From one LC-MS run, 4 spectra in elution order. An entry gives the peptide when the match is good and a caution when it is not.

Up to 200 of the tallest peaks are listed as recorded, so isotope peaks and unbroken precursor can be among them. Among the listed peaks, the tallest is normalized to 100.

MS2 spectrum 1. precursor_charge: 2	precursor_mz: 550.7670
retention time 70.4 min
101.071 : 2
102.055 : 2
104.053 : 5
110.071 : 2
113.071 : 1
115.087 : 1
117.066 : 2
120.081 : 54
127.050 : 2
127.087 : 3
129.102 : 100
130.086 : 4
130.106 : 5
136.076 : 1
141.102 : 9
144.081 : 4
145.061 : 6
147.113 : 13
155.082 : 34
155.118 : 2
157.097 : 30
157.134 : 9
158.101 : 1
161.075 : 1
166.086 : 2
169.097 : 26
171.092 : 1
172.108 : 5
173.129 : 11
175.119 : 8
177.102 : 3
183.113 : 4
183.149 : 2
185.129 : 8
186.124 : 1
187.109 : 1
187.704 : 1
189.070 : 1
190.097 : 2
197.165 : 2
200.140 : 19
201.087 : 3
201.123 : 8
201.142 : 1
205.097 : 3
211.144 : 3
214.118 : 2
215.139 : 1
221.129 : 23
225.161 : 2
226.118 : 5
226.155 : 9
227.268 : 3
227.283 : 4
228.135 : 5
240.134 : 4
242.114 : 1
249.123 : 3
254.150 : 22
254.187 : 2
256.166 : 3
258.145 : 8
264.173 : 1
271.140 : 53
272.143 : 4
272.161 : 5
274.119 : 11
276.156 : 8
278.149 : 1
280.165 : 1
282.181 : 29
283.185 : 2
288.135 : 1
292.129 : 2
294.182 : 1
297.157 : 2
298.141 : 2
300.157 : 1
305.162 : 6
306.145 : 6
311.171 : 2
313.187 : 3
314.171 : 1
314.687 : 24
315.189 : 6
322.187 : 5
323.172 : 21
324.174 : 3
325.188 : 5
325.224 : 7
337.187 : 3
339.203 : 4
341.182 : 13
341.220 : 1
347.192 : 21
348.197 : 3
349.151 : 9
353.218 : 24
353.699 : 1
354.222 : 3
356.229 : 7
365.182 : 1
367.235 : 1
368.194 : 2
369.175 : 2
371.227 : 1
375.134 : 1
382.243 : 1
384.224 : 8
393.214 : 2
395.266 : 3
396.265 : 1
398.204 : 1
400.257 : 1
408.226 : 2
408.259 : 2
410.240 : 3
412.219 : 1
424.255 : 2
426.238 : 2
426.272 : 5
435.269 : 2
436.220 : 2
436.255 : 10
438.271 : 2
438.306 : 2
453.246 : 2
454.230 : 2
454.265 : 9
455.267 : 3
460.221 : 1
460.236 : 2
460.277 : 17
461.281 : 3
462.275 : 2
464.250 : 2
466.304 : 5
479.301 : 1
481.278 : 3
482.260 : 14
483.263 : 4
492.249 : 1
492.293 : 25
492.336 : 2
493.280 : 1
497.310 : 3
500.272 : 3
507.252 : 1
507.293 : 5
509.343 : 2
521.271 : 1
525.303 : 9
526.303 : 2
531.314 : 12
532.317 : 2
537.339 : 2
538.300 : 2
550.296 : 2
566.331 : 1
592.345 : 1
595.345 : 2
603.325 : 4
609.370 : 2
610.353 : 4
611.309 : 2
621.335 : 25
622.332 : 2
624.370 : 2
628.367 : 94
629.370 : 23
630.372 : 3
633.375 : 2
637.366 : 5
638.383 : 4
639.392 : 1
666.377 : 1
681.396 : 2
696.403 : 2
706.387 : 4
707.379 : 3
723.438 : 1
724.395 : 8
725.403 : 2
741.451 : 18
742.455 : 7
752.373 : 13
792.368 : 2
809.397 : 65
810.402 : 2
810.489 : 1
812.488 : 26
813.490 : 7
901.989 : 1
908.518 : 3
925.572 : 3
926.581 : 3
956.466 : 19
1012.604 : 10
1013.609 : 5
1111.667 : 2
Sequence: [Carbamyl]-TFGMEGLFR
Confidence in the match: 0.90
Alternative assignments: n/a
Mods: carbamylation on the N-terminus
Molecular formula: C49H73N13O14S
Intensity explained: 19%
Backbone bonds with an ion: 8 of 8
Interpreted peaks: y7 (809.397) | F immonium (120.081) | y5 (621.335) | y4 (492.293) | y8 (956.466) | y6 (752.373) | b2-H2O (274.119) | b3 (349.151) | y1 (175.119) | b1 (145.061) | y2-NH3 (305.162) | M immonium (104.053) | y2 (322.187) | y5-H2O (603.325) | y5 2+ (311.171) | y3 (435.269) | y7 isotope (810.402) | y7-NH3 (792.368) | a1 (117.066) | b2 (292.129) | E immonium (102.055) | int. EGL (300.157) | int. GMEG (375.134)

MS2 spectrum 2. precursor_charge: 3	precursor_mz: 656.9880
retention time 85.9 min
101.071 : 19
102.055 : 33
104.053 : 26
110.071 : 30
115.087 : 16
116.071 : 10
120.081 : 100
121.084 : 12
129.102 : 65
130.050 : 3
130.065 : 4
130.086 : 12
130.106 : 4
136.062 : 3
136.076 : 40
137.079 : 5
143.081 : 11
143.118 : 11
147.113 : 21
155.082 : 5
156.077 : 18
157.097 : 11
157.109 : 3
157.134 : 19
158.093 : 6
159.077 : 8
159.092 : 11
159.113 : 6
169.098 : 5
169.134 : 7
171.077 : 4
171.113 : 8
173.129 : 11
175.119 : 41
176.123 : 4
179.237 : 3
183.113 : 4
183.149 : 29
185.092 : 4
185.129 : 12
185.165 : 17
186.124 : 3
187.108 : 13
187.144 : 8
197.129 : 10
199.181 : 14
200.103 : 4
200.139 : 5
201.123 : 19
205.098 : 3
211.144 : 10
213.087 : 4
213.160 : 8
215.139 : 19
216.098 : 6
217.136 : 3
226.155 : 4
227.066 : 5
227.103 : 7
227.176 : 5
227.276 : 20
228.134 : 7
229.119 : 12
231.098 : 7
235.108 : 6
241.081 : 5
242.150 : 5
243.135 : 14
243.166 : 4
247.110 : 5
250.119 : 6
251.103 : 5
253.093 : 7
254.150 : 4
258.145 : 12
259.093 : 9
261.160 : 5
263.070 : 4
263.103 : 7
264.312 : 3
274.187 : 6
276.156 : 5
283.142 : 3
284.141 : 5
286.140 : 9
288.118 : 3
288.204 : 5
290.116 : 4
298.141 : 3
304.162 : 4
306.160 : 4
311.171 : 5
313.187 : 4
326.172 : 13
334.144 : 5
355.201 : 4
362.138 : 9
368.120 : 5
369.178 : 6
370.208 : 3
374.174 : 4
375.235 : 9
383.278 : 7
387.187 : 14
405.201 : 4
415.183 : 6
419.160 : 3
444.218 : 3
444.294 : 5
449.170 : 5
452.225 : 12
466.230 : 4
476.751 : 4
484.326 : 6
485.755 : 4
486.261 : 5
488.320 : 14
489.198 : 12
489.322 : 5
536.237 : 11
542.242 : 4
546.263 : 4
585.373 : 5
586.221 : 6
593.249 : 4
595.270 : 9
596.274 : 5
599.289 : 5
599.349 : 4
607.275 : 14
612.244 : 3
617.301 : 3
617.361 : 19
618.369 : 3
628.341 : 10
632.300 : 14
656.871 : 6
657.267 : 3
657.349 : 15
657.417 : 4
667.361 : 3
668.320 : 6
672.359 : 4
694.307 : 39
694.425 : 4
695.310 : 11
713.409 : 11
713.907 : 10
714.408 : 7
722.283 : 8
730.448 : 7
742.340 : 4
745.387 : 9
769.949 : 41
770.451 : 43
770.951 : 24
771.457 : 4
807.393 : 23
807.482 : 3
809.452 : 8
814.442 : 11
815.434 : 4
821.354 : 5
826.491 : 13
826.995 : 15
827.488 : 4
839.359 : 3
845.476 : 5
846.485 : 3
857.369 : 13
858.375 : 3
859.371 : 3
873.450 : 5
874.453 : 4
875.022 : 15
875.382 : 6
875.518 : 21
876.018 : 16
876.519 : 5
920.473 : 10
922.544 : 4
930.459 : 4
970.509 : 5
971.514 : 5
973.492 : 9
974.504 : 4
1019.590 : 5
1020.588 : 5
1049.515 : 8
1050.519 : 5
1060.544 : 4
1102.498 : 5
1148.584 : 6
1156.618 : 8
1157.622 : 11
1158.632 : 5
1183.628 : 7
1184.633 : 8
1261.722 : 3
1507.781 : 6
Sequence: AAMSVM[Oxidation]DVVELISAMEEK
Confidence in the match: 0.55
Alternative assignments: AAM[Oxidation]SVMDVVELISAMEEK [0.35]
The doubt is over which residue is modified.
Interpreted peaks, assuming the first: y1-H2O (129.102) | y6 (694.307) | E immonium (102.055) | M immonium (104.053) | y7 (807.393) | y1 (147.113) | a2 (115.087) | y5 (607.275) | y3-H2O (387.187) | y1-NH3 (130.086) | y8-NH3 2+ (452.225) | y2-H2O (258.145) | y6 isotope (695.310) | y4 (536.237) | b2 (143.081) | y8 (920.473) | y9 (1049.515) | b7 (722.283) | y10 (1148.584) | b8 (821.354) | y2 (276.156) | y9 isotope (1050.519) | y3 (405.201)

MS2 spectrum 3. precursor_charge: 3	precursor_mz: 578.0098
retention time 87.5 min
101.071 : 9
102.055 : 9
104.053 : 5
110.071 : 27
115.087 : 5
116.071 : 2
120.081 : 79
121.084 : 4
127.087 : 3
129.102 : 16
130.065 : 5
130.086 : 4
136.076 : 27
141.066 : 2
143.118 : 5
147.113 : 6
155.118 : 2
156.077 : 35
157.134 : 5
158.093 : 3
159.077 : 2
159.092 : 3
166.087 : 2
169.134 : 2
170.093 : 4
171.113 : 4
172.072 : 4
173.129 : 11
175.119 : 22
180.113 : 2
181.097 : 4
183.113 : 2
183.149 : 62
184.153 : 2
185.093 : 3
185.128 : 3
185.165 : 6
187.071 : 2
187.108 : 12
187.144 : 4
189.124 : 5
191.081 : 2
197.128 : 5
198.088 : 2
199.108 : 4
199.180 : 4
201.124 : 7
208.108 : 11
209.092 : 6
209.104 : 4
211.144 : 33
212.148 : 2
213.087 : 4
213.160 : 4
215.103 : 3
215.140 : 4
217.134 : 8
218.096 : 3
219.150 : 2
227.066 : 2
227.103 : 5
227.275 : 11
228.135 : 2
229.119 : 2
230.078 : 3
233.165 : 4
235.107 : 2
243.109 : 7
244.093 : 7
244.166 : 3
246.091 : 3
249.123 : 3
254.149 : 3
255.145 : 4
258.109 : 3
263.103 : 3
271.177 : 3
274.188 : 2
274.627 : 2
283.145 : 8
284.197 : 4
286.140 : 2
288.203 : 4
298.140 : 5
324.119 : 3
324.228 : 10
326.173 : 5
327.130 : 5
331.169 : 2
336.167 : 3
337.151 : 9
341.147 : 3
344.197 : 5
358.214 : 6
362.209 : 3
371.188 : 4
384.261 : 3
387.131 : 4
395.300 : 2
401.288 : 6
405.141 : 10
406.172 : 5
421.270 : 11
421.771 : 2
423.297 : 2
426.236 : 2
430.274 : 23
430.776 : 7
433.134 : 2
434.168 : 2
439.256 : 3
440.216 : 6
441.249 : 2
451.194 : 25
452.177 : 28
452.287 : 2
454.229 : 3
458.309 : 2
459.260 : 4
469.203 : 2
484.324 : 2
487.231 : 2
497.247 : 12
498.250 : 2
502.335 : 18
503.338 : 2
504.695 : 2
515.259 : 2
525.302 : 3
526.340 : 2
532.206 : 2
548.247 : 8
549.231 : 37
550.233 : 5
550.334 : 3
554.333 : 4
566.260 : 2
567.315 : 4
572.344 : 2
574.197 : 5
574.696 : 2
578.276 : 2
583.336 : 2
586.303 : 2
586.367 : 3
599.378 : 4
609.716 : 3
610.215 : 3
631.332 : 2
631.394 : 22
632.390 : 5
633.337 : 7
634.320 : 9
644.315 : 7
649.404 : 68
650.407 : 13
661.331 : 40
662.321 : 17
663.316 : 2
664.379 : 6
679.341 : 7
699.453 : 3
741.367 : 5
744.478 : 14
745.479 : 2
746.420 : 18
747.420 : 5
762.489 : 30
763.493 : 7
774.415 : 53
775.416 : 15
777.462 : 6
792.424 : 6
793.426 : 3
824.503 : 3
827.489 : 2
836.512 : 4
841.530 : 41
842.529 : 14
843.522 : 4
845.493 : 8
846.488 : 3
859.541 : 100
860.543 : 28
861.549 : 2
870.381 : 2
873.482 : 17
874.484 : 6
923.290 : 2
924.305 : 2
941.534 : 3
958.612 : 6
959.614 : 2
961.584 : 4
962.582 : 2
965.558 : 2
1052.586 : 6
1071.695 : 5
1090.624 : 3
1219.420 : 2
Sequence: no reliable match

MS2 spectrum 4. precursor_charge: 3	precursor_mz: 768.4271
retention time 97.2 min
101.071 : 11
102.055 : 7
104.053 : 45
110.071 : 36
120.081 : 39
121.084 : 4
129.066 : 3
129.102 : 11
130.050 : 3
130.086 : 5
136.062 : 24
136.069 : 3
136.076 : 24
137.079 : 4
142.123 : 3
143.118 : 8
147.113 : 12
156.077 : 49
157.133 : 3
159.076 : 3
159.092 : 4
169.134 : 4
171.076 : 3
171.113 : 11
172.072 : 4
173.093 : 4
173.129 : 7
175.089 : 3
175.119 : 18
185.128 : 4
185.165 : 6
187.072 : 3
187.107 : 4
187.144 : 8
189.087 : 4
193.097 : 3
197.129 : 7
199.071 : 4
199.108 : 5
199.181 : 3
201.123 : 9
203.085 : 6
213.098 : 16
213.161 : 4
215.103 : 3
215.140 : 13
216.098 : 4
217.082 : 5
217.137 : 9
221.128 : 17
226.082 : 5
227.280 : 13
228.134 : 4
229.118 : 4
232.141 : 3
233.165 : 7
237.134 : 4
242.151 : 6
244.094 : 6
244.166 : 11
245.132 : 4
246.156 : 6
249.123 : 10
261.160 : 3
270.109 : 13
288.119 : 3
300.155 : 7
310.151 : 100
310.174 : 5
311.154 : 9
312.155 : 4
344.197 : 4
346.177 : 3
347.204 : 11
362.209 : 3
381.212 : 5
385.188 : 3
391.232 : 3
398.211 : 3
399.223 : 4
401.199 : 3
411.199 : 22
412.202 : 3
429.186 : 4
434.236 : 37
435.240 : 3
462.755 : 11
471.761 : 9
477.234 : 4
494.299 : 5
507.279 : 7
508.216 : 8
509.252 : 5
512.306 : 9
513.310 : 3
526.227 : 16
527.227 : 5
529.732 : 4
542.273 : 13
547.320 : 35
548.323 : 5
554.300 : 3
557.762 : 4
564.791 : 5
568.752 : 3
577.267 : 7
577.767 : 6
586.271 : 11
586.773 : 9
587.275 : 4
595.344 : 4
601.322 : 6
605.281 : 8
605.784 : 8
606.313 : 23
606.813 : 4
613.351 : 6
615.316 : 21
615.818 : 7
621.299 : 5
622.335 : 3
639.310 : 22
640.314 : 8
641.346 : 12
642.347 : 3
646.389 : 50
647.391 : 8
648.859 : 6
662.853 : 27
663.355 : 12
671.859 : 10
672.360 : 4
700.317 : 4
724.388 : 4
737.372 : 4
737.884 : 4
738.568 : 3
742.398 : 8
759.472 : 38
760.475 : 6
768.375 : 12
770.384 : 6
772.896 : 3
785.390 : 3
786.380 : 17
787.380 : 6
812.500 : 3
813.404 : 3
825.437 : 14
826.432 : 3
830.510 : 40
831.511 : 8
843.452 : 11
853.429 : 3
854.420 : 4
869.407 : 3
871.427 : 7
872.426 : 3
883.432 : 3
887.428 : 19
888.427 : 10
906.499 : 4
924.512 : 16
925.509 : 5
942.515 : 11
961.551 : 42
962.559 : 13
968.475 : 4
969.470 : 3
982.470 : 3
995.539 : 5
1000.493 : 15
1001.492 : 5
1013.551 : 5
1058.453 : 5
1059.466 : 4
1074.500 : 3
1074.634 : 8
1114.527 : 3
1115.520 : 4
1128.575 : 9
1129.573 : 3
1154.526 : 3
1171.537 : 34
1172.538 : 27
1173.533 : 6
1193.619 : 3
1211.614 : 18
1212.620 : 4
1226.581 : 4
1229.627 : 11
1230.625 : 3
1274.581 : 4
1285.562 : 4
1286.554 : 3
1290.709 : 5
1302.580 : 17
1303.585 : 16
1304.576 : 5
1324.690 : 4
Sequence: TPTVLTETVADTLMALVLSTAR
Confidence in the match: 0.99
Alternative assignments: n/a
Mods: none
Molecular formula: C100H175N25O34S
Intensity explained: 32%
Backbone bonds with an ion: 20 of 21
Interpreted peaks: y6 (646.389) | M immonium (104.053) | y9 (961.551) | y8 (830.510) | y7 (759.472) | y4 (434.236) | y5 (547.320) | y1 (175.119) | b12-H2O (1211.614) | b9-H2O (924.512) | b8-H2O (825.437) | y9 isotope (962.559) | int. ADT-H2O (270.109) | b9 (942.515) | a2 (171.113) | b8 (843.452) | b12 (1229.627) | y3 (347.204) | b11 (1128.575) | b5 (512.306) | y10 (1074.634) | y6 isotope (647.391) | b7 (742.398) | y8 isotope (831.511) | E immonium (102.055) | b3 (300.155) | y2 (246.156) | y7 isotope (760.475) | b6 (613.351) | b2 (199.108) | y5 isotope (548.323) | b10-H2O (995.539) | b4-H2O (381.212) | b5-H2O (494.299) | y12 (1290.709) | b9-H2O isotope (925.509) | b10 (1013.551) | b6-H2O (595.344) | b4 (399.223) | b7-H2O (724.388) | b13-H2O (1324.690) | b12-H2O isotope (1212.620) | b12 isotope (1230.625) | b11 isotope (1129.573) | b5 isotope (513.310) | int. TLM (346.177) | y4 isotope (435.240) | y8-H2O (812.500) | int. ADT (288.119)

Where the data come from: Digestion: trypsin. Ion dissociation was performed by HCD.